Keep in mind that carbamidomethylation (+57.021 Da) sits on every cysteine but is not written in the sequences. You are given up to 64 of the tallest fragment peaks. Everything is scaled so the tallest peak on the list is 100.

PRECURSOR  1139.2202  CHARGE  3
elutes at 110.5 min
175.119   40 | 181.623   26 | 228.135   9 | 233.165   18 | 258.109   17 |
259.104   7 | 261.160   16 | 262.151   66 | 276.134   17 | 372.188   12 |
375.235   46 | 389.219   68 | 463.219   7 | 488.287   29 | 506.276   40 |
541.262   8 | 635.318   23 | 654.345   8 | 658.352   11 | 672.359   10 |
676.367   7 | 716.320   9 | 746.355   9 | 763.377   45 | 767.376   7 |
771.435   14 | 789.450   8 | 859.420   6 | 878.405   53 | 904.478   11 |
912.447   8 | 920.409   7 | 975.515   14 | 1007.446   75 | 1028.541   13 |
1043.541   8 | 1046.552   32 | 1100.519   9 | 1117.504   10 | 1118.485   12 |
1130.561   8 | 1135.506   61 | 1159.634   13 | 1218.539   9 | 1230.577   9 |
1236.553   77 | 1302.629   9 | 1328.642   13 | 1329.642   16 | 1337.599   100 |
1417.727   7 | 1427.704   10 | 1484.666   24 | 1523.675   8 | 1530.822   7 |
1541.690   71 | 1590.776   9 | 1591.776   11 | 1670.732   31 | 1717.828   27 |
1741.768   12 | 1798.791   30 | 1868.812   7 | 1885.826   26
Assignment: LFQVSTLDAALSGNLSGAEGFTTQEDQEMLSR - confident
Formula: C145H231N39O54S
Monoisotopic mass: 3414.6249 Da
Mass error: +4.1 ppm
Share of listed intensity explained: 84%
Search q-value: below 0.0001
Protein: DNA replication licensing factor MCM5 (Mcm5, A0A9J7FTT2)
Location: 678-709
Residues whose order the peaks leave open: L1-F2, S5-T6, S12-N14
Peak annotations: {"y1": 175.119, "int. QV": 228.135, "a2": 233.165, "int. QE": 258.109, "int. SGN": 259.104, "b2": 261.160, "y2": 262.151, "int. FQ": 276.134, "b3-NH3": 372.188, "y3": 375.235, "b3": 389.219, "b4": 488.287, "y4": 506.276, "y5": 635.318, "b6-H2O": 658.352, "b6": 676.367, "y6-NH3": 746.355, "y6": 763.377, "b7-H2O": 771.435, "b7": 789.450, "y7": 878.405, "b8": 904.478, "b9": 975.515, "y8": 1007.446, "b10-H2O": 1028.541, "b10": 1046.552, "y9-H2O": 1117.504, "y9-NH3": 1118.485, "y9": 1135.506, "b11": 1159.634, "y10-H2O": 1218.539, "y10": 1236.553, "y11": 1337.599, "b14": 1417.727, "y12": 1484.666, "y13-H2O": 1523.675, "b15": 1530.822, "y13": 1541.690, "y14": 1670.732, "y15": 1741.768, "y16": 1798.791, "y17-NH3": 1868.812, "y17": 1885.826}

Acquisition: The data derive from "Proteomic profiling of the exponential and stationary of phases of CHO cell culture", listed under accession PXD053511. The sample is from Cricetulus griseus. Conditions of this sample: strain: CHO-K1GS (non-antibody producing); material: cell pellet; medium: CD FortiCHO with 4 mM L-glutamine; treatment: cycloheximide before harvest; dose: 100 µg/ml for 5 min; time: 96 h (exponential phase). Digestion: trypsin. Which instrument and fragmentation? Orbitrap Eclipse and HCD.